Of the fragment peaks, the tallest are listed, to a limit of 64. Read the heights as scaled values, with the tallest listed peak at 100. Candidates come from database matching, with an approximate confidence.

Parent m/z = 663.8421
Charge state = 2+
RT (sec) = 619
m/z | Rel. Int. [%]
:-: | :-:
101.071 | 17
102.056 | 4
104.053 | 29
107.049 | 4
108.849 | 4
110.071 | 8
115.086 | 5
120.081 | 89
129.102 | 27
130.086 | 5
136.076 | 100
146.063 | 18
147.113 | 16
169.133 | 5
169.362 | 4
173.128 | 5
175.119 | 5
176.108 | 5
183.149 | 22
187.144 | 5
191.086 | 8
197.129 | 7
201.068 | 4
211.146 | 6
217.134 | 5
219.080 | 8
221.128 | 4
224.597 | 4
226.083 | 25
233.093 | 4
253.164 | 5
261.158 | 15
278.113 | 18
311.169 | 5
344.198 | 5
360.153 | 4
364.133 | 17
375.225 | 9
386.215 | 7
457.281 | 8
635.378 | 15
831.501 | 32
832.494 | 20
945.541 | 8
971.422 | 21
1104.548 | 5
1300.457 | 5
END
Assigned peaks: 147.11: y1+, 375.23: y3+, 635.38: y5+, 831.50: y7+, 945.54: y8+, 219.08: b2+, 129.10: y1-H2O+, 130.09: y1-NH3+, 201.07: b2-H2O+, 364.13: b3-H2O+, 191.09: a2+, 169.13: int. PV-CO, 197.13: int. PV, 278.11: int. YN, 311.17: int. NPV, 344.20: int. PVF, 457.28: int. PVFL, 104.05: immonium M, 120.08: immonium F, 136.08: immonium Y
Assignment: MSYNPVFLIDK
Confidence: 99%
Theoretical neutral mass: 1325.6690 Da
Intensity explained: 64%

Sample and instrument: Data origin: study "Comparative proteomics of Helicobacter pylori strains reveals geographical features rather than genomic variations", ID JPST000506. Conditions of this sample: organism: Helicobacter pylori. Protease used: trypsin.